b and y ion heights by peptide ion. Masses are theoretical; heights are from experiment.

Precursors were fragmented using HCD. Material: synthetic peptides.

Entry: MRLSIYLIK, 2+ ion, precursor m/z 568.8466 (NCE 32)
* 990.581 = 370 = b8
* 877.496 = 1000 = b7
* 764.412 = 610 = b6
* 601.349 = 170 = b5
* 536.344 = 30 = y4
* 488.265 = 20 = b4
* 439.252 = 40 = b7++
* 382.710 = 70 = b6++
* 373.281 = 50 = y3
* 288.149 = 30 = b2
* 260.197 = 280 = y2
* 147.113 = 500 = y1

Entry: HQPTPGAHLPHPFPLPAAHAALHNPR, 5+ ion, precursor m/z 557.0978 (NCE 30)
* 1154.618 = 90 = y11
* 986.528 = 30 = y9
* 939.480 = 100 = b9
* 915.491 = 90 = y8
* 804.942 = 90 = y15++
* 778.432 = 200 = y7
* 773.419 = 90 = y22+++
* 756.415 = 60 = y14++
* 709.360 = 80 = b13++
* 707.395 = 200 = y6
* 689.337 = 80 = b7
* 682.881 = 580 = y13++
* 636.358 = 90 = y5
* 634.355 = 80 = y12++
* 618.299 = 60 = b6
* 599.318 = 30 = b17+++
* 587.299 = 490 = b11++
* 577.812 = 1000 = y11++
* 543.288 = 30 = b15+++
* 523.274 = 150 = y4
* 518.770 = 30 = b10++
* 493.768 = 30 = y9++
* 473.242 = 140 = b13+++
* 470.243 = 90 = b9++
* 458.249 = 90 = y8++
* 424.220 = 20 = b12+++
* 413.701 = 100 = b8++
* 391.869 = 40 = b11+++
* 389.720 = 30 = y7++
* 386.215 = 100 = y3
* 385.544 = 60 = y11+++
* 272.172 = 60 = y2
* 266.125 = 380 = b2
* 262.140 = 20 = y4++
* 175.119 = 30 = y1

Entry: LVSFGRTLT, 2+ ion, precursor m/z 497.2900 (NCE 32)
* 880.489 = 80 = y8
* 781.420 = 1000 = y7
* 761.430 = 10 = b7
* 694.388 = 100 = y6
* 547.320 = 110 = y5
* 300.192 = 20 = b3
* 213.160 = 150 = b2
* 120.066 = 20 = y1

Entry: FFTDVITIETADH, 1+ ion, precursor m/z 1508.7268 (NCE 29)
* 1353.657 = 140 = b12
* 1214.590 = 140 = y11
* 1066.546 = 230 = b9
* 998.515 = 270 = y9
* 899.447 = 420 = y8
* 824.419 = 510 = b7
* 786.363 = 1000 = y7
* 723.371 = 420 = b6
* 685.315 = 540 = y6
* 610.287 = 620 = b5
* 572.231 = 1000 = y5
* 511.219 = 430 = b4
* 443.188 = 550 = y4
* 342.141 = 130 = y3
* 295.144 = 120 = b2
* 271.104 = 300 = y2
* 156.077 = 240 = y1

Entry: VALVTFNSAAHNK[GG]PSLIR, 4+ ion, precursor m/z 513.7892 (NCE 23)
* 884.976 = 130 = y15++
* 835.442 = 1000 = y14++
* 826.431 = 90 = b15++
* 784.918 = 430 = y13++
* 711.384 = 870 = y12++
* 654.363 = 670 = y11++
* 651.694 = 150 = y17+++
* 628.015 = 610 = y16+++
* 610.847 = 280 = y10++
* 590.320 = 520 = y15+++
* 585.372 = 240 = y5
* 575.328 = 270 = y9++
* 557.297 = 500 = y14+++
* 556.298 = 140 = b11++
* 551.290 = 60 = b15+++
* 539.809 = 70 = y8++
* 523.615 = 120 = y13+++
* 489.928 = 70 = b13+++
* 484.313 = 80 = b5
* 474.592 = 110 = y12+++
* 383.265 = 130 = b4
* 293.190 = 100 = y5++
* 284.197 = 310 = b3
* 171.113 = 640 = b2

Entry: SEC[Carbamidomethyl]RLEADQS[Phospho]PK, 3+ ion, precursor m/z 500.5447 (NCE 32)
* 775.340 = 180 = b6
* 725.287 = 430 = y6
* 706.797 = 110 = y11++
* 654.249 = 180 = y5
* 646.298 = 170 = b5
* 642.276 = 1000 = y10++
* 562.261 = 90 = y9++
* 533.214 = 200 = b4
* 267.110 = 70 = b4++
* 244.166 = 710 = y2
* 217.082 = 540 = b2
* 147.113 = 340 = y1